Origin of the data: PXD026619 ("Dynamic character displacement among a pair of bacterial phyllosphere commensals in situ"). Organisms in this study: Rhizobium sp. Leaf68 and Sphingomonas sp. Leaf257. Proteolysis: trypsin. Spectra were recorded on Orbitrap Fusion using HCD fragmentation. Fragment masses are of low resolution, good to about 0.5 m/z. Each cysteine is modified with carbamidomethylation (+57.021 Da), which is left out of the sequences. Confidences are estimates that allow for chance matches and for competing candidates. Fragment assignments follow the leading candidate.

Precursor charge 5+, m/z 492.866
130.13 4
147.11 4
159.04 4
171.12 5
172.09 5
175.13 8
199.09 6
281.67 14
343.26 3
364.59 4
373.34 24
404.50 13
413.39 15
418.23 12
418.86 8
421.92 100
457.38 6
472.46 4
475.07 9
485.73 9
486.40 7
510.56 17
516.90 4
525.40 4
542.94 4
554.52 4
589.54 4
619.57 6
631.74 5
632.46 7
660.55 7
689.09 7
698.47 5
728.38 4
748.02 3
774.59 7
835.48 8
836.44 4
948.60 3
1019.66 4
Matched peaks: 421.92 -> b11+++ or y7++, 373.34 -> y6++, 510.56 -> b9++, 418.23 -> b7++, 475.07 -> b8++, 485.73 -> y9++, 835.48 -> b7, 175.13 -> y1, 689.09 -> b13++, 774.59 -> b15++, 660.55 -> b12++, 457.38 -> y8++, 199.09 -> b2, 171.12 -> a2, 698.47 -> b6, 728.38 -> y6-NH3, 1019.66 -> b9, 159.04 -> W immonium, 836.44 -> b7 iso1, 948.60 -> b8
Leading candidate: VVVRPFHIAWGGGNGAPPSRTER
Match probability: 99%
Close rivals: none
Formula: C110H170N36O29
Explained intensity: 67%
Cleavages seen: 11 of 22